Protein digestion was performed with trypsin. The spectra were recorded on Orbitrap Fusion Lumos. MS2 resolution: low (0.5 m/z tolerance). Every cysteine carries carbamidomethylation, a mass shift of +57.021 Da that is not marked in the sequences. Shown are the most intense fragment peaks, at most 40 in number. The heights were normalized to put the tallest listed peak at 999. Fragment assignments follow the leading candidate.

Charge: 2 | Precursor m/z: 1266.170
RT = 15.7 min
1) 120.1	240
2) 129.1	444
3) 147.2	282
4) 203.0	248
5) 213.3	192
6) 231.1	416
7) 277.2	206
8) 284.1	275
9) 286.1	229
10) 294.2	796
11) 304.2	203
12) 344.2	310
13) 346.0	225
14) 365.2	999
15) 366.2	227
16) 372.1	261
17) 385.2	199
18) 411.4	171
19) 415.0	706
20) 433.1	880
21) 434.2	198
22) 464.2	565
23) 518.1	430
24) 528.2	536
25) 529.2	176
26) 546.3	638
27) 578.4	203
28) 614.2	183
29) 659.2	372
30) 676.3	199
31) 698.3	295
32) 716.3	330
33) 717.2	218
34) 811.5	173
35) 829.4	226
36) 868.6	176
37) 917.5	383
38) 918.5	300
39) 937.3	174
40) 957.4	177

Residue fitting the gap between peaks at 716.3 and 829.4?
Taking the difference yields 113.1, in agreement with leucine or isoleucine (L/I), residue mass 113.1.

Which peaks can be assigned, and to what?
147.2 y1 +K
294.2 y2 +F
365.2 y3 +A
464.2 y4 +V
676.3 y6 +VI
917.5 y9 +PGS
937.3 y18^2
203.0 b2 +SD
304.2 b3 +T
433.1 b4 +E
546.3 b5 +L
659.2 b6 +L
716.3 b7 +G
829.4 b8 +L
129.1 y1-18
277.2 y2-17
286.1 b3-18
415.0 b4-18
528.2 b5-18
698.3 b7-18
811.5 b8-18
120.1 imm. F
366.2 y3+i
434.2 b4+i
529.2 b5-18+i

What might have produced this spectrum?
SDTELLGLSAQDLRDPGSVIVAFK - confident, 99%

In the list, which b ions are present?
b2, b3, b4, b5, b6, b7 and b8.

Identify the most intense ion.
m/z 365.2 = y3; the last 3 residues (AFK), charge 1+.

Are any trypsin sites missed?
1 missed, following R14.

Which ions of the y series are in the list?
y1, y2, y3, y4, y6, y9 and y18.